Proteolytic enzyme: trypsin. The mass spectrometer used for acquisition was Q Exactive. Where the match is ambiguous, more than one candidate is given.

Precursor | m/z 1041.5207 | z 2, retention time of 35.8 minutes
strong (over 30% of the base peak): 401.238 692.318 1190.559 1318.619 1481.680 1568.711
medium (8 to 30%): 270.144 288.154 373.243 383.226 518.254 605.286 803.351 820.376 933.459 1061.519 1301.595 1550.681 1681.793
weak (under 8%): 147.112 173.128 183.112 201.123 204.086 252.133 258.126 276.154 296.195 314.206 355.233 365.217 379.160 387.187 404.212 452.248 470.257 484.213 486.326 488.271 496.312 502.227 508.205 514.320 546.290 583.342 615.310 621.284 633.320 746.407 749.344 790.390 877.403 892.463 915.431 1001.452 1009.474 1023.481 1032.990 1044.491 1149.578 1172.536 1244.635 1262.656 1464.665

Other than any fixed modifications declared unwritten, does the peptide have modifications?
No modifications to list.

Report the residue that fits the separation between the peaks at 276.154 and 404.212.
The gap comes to 128.058. The residue that fits is glutamine (Q), residue mass 128.059.

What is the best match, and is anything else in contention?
{"ISSLISYQEQLQSSNQEK": "high"}

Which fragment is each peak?
| m/z | ion |
|---|---|
| 147.112 | y1+ |
| 173.128 | a2+ |
| 183.112 | b2-H2O+ |
| 201.123 | b2+ |
| 270.144 | b3-H2O+ |
| 276.154 | y2+ |
| 288.154 | b3+ |
| 296.195 | int(SLI-H2O) |
| 314.206 | int(SLI) |
| 373.243 | a4+ |
| 379.160 | int(SYQ) |
| 383.226 | b4-H2O+ |
| 387.187 | y3-NH3+ |
| 401.238 | b4+ |
| 404.212 | y3+ |
| 486.326 | a5+ |
| 496.312 | b5-H2O+ |
| 508.205 | int(SYQE) |
| 514.320 | b5+ |
| 518.254 | y4+ |
| 583.342 | b6-H2O+ |
| 605.286 | y5+ |
| 692.318 | y6+ |
| 746.407 | b7-H2O+ |
| 803.351 | y7-NH3+ |
| 820.376 | y7+ |
| 933.459 | y8+ |
| 1044.491 | y9-NH3+ |
| 1061.519 | y9+ |
| 1149.578 | b10+ |
| 1190.559 | y10+ |
| 1244.635 | b11-H2O+ |
| 1262.656 | b11+ |
| 1301.595 | y11-NH3+ |
| 1318.619 | y11+ |
| 1464.665 | y12-NH3+ |
| 1481.680 | y12+ |
| 1568.711 | y13+ |
| 1681.793 | y14+ |